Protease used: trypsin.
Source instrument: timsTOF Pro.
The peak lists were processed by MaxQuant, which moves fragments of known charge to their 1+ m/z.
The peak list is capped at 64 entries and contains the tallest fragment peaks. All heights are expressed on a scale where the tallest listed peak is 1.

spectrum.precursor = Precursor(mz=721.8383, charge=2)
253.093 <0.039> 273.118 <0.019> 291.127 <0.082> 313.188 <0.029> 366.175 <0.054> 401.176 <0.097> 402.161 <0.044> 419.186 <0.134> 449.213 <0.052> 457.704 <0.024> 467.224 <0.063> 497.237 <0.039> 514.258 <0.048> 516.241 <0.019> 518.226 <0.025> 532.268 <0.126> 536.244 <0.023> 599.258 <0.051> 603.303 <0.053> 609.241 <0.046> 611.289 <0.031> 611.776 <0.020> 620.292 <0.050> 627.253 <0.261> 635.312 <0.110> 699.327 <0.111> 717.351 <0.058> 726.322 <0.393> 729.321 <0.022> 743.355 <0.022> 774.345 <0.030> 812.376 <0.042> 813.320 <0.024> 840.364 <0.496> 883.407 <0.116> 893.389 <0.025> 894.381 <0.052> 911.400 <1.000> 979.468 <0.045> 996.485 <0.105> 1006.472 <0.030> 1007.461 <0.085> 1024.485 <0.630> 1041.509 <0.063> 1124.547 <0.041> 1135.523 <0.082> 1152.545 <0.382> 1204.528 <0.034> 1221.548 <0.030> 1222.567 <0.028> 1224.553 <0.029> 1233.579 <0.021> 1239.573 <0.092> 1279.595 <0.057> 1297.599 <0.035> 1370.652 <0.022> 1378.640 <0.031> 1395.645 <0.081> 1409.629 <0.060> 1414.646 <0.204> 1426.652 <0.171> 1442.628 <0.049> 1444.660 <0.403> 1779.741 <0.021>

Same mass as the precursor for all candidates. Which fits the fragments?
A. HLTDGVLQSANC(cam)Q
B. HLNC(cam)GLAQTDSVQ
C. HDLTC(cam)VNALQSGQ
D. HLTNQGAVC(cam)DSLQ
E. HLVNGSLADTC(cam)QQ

C, that is, HDLTC(cam)VNALQSGQ.

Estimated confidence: 99%
Labelled peaks: 253.09 b2, 273.12 y3-H2O, 291.13 y3, 313.19 int(ALQ), 366.18 b3, 401.18 y4-H2O, 402.16 y4-NH3, 419.19 y4, 449.21 b4-H2O, 467.22 b4, 514.26 y5-H2O, 532.27 y5, 599.26 a5, 603.30 y6, 609.24 b5-H2O, 611.29 b11-H2O 2+, 611.78 b11-NH3 2+, 620.29 b11 2+, 627.25 b5, 717.35 y7, 726.32 b6, 840.36 b7, 883.41 a8, 893.39 b8-H2O, 894.38 b8-NH3, 911.40 b8, 996.49 a9, 1006.47 b9-H2O, 1007.46 b9-NH3, 1024.49 b9, 1124.55 a10, 1135.52 b10-NH3, 1152.55 b10, 1239.57 b11